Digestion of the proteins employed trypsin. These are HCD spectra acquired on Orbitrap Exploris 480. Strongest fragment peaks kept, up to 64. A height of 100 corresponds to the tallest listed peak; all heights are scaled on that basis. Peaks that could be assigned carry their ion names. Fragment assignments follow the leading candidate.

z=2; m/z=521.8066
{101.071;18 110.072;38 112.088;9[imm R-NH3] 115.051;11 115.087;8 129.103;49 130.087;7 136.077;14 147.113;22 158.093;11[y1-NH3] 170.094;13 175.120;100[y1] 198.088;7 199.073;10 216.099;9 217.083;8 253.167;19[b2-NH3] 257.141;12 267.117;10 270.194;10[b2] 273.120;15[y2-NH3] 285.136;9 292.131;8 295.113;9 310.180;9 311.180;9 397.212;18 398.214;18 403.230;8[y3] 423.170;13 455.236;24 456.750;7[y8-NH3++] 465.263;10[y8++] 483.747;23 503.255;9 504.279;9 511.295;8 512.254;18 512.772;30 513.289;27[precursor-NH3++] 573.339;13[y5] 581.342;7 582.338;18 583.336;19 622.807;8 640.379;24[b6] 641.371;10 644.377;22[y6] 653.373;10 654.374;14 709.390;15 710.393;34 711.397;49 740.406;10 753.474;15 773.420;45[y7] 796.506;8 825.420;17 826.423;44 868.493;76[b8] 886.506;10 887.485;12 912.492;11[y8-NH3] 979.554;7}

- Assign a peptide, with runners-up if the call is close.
  1) LREAGIIDR - 99%

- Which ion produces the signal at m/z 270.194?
  Ion b2 is the peak at m/z 270.194: the first 2 residues (LR), charge 1+.

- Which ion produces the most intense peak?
  mz=175.120; ion=y1; description=the last residue (R), charge 1+